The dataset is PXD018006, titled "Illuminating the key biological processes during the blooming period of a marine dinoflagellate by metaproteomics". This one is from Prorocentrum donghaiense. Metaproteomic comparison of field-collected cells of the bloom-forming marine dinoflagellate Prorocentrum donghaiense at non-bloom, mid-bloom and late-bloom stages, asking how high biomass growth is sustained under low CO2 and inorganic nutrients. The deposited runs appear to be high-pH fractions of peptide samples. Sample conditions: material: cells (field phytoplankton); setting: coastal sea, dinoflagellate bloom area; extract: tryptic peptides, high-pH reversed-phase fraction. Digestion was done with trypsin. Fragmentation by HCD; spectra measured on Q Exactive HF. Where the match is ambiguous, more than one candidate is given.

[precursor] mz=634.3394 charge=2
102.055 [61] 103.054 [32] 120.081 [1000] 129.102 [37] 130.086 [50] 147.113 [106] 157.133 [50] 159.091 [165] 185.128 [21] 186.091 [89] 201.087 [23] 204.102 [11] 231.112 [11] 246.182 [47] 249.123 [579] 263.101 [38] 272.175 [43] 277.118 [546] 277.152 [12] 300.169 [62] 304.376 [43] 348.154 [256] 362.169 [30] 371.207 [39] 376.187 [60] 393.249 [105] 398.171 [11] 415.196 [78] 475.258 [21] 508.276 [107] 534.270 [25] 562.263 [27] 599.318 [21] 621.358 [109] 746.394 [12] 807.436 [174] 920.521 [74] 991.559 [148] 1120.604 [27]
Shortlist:
1. FEALWLDFVK | very high
Modifications: none
Calculated mass: 1266.6649 Da
Error: -0.5 ppm
Order not shown by the fragments: none
Fragment assignments: y1 +K at 147.113; y2 +V at 246.182; y3 +F at 393.249; y4 +D at 508.276; y5 +L at 621.358; y6 +W at 807.436; y7 +L at 920.521; y8 +A at 991.559; y9 +E at 1120.604; b2 +FE at 277.118; b3 +A at 348.154; y1-H2O at 129.102; y1-NH3 at 130.086; a2 at 249.123; AL-CO internal at 157.133; AL internal at 185.128; EA internal at 201.087; DF internal at 263.101; LW-CO internal at 272.175; LW internal at 300.169; DFV internal at 362.169; ALW internal at 371.207; LDF internal at 376.187; WLD internal at 415.196; LDFV internal at 475.258; WLDF internal at 562.263; imm. E at 102.055; imm. F at 120.081; imm. W at 159.091